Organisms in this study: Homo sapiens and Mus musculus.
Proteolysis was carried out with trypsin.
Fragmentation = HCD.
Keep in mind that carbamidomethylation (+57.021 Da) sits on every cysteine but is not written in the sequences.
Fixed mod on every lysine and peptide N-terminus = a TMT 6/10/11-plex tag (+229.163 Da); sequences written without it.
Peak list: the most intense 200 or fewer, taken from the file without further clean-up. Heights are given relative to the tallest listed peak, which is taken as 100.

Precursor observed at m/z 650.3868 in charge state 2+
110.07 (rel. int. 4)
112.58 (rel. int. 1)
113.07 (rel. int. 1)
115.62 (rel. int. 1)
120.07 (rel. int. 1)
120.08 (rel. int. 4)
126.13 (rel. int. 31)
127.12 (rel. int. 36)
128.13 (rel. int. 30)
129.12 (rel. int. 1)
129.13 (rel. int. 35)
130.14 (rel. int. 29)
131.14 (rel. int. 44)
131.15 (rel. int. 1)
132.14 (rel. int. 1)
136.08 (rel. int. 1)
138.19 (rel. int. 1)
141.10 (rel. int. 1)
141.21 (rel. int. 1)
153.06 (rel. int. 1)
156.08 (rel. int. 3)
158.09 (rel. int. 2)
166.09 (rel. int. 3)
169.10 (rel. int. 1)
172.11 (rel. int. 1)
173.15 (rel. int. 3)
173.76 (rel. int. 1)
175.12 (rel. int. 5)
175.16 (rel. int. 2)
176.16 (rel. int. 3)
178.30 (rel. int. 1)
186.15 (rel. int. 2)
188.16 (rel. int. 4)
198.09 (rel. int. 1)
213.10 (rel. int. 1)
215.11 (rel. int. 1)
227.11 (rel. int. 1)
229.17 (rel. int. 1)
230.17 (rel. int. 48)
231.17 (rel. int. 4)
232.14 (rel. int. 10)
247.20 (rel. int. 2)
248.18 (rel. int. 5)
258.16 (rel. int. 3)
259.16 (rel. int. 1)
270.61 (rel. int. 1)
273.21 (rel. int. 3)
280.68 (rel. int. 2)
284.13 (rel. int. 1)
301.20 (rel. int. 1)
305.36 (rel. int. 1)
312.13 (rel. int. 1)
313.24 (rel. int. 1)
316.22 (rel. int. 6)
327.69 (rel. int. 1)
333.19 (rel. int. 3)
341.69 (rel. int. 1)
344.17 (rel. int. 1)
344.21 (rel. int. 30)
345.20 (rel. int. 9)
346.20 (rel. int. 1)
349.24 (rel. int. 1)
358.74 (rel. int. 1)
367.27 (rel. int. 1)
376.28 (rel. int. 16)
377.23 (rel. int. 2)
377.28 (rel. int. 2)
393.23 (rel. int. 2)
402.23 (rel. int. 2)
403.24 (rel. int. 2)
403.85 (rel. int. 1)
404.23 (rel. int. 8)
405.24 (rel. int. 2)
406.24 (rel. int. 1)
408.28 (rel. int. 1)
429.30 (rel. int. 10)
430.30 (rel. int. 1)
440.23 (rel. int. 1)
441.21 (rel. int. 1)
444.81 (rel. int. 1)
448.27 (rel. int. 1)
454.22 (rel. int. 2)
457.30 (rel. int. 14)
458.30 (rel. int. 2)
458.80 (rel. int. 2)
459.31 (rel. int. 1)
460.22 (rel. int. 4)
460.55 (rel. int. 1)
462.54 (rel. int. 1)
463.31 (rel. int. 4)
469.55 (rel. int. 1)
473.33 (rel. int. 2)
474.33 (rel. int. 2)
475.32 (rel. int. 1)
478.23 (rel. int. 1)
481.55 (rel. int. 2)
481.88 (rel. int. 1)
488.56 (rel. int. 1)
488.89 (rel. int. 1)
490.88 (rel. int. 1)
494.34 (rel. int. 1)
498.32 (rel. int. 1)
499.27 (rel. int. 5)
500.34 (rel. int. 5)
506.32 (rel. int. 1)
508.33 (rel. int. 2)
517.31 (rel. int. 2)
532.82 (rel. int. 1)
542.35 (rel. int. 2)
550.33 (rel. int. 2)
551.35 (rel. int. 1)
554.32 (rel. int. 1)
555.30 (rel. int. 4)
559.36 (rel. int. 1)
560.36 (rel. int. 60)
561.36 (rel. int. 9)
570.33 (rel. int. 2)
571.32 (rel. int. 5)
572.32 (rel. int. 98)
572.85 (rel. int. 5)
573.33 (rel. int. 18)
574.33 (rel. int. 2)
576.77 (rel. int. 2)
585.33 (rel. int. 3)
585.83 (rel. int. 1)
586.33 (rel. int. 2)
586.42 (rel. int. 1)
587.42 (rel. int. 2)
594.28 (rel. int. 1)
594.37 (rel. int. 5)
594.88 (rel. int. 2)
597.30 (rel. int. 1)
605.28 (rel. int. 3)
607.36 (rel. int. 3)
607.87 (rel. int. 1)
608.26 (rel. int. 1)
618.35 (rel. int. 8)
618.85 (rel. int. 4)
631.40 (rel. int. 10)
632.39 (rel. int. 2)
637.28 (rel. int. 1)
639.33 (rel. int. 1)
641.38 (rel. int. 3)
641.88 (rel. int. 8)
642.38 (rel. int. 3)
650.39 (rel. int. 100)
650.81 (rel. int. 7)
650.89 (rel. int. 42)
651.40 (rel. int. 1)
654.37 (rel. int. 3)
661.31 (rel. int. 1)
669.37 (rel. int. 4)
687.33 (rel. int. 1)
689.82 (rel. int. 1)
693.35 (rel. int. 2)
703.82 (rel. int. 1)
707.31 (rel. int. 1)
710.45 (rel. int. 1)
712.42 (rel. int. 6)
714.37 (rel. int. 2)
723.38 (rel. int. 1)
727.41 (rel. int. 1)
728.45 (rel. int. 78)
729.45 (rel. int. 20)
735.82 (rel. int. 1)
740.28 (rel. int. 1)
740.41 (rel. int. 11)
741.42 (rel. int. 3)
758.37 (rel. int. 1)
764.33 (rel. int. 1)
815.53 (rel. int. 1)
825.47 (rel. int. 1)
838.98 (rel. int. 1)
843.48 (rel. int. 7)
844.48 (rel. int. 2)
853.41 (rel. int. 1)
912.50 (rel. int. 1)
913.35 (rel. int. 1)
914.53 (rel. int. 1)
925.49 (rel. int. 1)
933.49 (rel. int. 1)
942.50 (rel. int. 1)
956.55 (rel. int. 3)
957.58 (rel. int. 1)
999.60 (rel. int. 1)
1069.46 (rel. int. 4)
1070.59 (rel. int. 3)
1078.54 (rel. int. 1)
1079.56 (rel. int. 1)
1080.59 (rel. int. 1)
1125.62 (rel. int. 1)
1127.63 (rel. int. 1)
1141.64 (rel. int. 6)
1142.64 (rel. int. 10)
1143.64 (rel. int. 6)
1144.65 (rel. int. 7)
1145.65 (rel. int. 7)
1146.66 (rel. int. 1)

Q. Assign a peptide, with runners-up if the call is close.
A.
1. NLDPAPSK, probability 99%

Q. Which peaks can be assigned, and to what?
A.
mz,ion
126.13,reporter ion
127.12,reporter ion
128.13,reporter ion
129.13,reporter ion
130.14,reporter ion
131.14,reporter ion
132.14,reporter ion 13C
141.10,int(PA-CO)
169.10,int(PA)
230.17,whole tag
231.17,whole tag 13C
316.22,a1
344.21,b1
376.28,y1
377.28,y1 13C
429.30,a2
430.30,a2 13C
457.30,b2
458.30,b2 13C
463.31,y2
542.35,y3-H2O
554.32,b3-H2O
555.30,b3-NH3
560.36,y3
561.36,y3 13C
572.32,b3
573.33,b3 13C
574.33,b3 13C2
631.40,y4
641.38,p-H2O++
641.88,p-NH3++
642.38,p-NH3++ 13C
650.39,p++
650.89,p++ 13C
651.40,p++ 13C2
669.37,b4
710.45,y5-H2O
712.42,a5
723.38,b5-NH3
728.45,y5
729.45,y5 13C
740.41,b5
741.42,b5 13C
825.47,y6-H2O
843.48,y6
844.48,y6 13C
956.55,y7

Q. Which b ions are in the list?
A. b1, b2, b3, b4 and b5.

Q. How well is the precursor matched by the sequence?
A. We calculate m/z 650.3873, so the error is -0.7 ppm.

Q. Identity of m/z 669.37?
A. Identity of m/z 669.37: b4 - the first 4 residues (NLDP), charge 1+.

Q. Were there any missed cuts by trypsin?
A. It has none.